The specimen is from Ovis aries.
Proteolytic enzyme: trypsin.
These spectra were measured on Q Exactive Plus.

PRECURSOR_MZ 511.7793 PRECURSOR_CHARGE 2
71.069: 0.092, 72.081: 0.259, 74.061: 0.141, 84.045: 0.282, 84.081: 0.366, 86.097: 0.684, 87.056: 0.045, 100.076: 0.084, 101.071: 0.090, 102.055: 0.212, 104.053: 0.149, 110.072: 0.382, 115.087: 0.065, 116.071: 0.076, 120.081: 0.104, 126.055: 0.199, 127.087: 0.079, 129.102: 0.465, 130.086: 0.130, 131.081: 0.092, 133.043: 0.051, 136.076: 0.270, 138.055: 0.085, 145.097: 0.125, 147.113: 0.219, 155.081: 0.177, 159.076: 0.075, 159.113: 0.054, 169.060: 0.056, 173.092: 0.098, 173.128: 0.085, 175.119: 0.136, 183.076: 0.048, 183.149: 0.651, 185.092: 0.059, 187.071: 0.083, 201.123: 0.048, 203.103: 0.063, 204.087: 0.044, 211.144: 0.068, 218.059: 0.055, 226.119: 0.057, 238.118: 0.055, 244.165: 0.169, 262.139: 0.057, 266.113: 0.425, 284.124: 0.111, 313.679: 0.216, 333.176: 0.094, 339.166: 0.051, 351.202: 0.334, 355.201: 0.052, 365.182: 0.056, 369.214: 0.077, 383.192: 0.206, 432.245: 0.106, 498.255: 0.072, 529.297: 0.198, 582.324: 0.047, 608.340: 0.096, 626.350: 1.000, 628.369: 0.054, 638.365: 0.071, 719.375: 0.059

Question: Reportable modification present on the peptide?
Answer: The answer is no.

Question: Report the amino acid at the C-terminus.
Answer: It is lysine (K).

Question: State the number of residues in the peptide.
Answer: It contains 10 residues.

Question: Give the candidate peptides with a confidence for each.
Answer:
1. EGPIPPSTPK (almost certain, 99%)

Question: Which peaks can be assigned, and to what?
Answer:
626.350 → y6
86.097 → imm L/I
129.102 → y1-H2O
266.113 → b3-H2O
84.081 → imm K-NH3
84.045 → imm E-H2O
147.113 → y1
313.679 → y6 2+
102.055 → a1
383.192 → PPST internal
529.297 → y5
244.165 → y2
74.061 → imm T
130.086 → y1-NH3
284.124 → b3
432.245 → y4
608.340 → y6-H2O
187.071 → b2
159.076 → a2
169.060 → b2-H2O